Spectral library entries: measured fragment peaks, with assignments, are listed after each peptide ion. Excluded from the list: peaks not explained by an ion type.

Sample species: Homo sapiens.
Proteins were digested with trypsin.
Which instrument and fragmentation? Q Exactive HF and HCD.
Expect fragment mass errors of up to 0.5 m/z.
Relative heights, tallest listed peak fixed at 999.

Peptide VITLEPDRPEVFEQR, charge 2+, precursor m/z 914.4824
158.14 257 y_1-NH3
175.19 999 y_1
185.20 770 a_2
213.11 646 b_2
286.21 258 a_3 or y_2-NH3
296.22 400 b_3-H2O
303.20 974 y_2
314.29 606 b_3
530.91 933 y_8++
637.10 851 y_10++
678.41 365 y_5
896.57 188 a_8
904.50 520 y_7
924.63 179 b_8
1150.55 235 b_10
Posterior probability: 0.99